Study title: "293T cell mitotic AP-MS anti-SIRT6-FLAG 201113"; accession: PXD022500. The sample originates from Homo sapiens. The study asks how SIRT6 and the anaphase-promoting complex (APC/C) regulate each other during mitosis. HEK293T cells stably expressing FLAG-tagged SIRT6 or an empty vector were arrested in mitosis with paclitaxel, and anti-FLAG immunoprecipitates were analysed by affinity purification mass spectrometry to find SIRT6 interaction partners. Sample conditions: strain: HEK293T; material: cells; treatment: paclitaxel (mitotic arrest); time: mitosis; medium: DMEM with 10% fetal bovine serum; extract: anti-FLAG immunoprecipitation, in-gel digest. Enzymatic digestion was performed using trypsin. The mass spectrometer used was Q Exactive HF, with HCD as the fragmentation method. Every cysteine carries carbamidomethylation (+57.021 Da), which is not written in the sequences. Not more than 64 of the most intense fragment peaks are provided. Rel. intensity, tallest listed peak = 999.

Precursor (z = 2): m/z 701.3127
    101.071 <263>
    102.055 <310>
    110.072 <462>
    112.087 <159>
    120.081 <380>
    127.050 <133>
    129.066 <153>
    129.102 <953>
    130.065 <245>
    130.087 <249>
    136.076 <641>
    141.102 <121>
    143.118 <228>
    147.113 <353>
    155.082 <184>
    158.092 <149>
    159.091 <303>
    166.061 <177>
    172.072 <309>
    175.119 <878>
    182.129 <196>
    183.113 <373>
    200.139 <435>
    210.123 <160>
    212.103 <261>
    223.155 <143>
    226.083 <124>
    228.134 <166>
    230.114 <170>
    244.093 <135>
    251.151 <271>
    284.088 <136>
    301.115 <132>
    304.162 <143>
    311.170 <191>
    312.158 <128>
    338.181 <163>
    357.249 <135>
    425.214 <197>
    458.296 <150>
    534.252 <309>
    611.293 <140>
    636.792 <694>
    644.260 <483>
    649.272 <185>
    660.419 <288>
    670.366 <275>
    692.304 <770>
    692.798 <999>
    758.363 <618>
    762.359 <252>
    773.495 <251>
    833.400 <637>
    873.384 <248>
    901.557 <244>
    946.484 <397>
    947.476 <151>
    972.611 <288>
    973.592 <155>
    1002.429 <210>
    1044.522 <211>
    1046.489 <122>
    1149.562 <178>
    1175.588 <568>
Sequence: ENREDFWSYR 99%
Mods: none | Molecular formula: C62H84N18O20 | Precursor error: -0.1 ppm | Share of listed intensity explained: 40% | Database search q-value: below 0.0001 | Protein's organism: Homo sapiens | Order not shown by the fragments: none
Matched peaks: y1 175.119; y2 338.181; y3 425.214; y4 611.293; y5 758.363; y6 873.384; y7 1002.429; y9^2+ 636.792; b2 244.093; b5 644.260; y1-NH3 158.092; b2-H2O 226.083; a1 102.055; p-H2O^2+ 692.304; p-NH3^2+ 692.798; Imm-R-NH3 112.087; Imm-F 120.081; Imm-Y 136.076; Imm-W 159.091